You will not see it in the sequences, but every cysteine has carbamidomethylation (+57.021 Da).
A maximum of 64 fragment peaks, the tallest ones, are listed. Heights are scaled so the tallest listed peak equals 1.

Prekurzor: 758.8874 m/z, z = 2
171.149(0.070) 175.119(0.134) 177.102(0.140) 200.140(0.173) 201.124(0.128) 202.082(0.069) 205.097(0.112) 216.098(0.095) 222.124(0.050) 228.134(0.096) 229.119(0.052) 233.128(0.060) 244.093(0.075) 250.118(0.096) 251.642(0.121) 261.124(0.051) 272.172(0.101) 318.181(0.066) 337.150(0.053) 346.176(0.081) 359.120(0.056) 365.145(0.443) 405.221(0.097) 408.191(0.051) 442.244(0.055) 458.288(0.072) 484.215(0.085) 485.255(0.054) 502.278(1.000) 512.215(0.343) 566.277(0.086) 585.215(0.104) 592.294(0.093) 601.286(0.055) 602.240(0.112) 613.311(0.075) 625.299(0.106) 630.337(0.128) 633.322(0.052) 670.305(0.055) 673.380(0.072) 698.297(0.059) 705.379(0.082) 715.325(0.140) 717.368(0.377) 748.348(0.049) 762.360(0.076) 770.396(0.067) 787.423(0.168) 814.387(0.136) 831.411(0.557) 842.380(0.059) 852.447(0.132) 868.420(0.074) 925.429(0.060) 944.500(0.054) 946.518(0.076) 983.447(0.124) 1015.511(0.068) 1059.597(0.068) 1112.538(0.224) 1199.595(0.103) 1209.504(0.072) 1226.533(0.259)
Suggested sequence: GFISPYFITNTEK
Estimated probability: 90%
Mods: none | Explained intensity: 10% | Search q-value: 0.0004 | Protein: Chaperonin GroEL, chloroplastic (groEL, A0T0H6) | Location: 197-209 | Precursor neutral mass: 1515.760 Da
Assigned peaks:
m/z 177.102: a_2
m/z 205.097: b_2
m/z 318.181: b_3
m/z 592.294: y_5
m/z 705.379: y_6
m/z 852.447: y_7
m/z 1015.511: y_8
m/z 1199.595: y_10

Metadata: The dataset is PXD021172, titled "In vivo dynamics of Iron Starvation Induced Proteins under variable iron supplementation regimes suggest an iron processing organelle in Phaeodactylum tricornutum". The sample analysed here came from Phaeodactylum tricornutum. Recorded for this sample: material: cells. Proteolysis: trypsin. Data were collected on Q Exactive Plus.